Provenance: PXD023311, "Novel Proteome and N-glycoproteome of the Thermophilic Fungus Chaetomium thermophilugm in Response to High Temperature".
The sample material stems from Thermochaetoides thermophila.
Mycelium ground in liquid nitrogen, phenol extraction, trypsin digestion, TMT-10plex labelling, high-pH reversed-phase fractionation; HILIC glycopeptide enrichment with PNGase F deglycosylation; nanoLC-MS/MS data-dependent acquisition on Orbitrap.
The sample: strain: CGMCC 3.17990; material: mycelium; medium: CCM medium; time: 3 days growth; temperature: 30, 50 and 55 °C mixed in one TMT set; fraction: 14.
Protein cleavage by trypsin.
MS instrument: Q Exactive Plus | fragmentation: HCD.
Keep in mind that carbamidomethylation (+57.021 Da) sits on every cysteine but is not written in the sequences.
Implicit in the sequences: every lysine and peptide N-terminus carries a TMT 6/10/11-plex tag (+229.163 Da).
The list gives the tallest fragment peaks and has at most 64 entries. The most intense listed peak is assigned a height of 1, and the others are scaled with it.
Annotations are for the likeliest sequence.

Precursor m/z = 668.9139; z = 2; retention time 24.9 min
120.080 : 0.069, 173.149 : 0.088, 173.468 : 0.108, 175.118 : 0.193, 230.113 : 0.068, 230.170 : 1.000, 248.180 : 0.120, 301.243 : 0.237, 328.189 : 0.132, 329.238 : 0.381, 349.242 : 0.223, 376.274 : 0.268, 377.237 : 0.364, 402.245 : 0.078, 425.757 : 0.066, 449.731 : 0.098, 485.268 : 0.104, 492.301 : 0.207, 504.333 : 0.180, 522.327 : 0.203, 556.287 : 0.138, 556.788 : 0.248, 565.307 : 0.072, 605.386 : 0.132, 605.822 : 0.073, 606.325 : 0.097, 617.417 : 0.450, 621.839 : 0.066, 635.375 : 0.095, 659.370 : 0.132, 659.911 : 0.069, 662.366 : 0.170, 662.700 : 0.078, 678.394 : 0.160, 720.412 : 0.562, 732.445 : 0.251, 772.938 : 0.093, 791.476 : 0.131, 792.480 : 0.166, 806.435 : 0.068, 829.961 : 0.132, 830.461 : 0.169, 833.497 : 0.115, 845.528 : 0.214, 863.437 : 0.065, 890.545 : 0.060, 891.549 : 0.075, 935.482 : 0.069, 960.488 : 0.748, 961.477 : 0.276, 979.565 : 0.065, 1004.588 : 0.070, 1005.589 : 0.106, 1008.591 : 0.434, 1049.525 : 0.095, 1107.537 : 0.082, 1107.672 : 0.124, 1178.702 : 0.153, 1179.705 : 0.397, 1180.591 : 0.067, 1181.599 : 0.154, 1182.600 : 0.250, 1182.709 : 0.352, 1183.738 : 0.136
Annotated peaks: 230.170 cleaved tag; 720.412 b4; 617.417 y3; 1008.591 y6; 329.238 b1; 376.274 y1; 732.445 y4; 301.243 a1; 845.528 y5; 492.301 b2; 504.333 y2; 605.386 b3; 833.497 b5; 659.911 precursor-H2O^2
Leading candidate: VYLDLQK, very strong, 99%
PTMs: only the fixed ones
Molecular formula: C57[13C]8H107N11[15N]2O16
Mass error: -2.6 ppm
Explained intensity: 38%
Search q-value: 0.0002
Source protein: RNA splicing factor PRP9-like protein (CTHT_0027610, G0S767)
Likely co-fragmented peptide: FPGQFENLR (2+), giving 175.118 y1; 402.245 y3; 659.370 b4; 806.435 b5; 863.437 y7; 935.482 b6; 960.488 y8; 1049.525 b7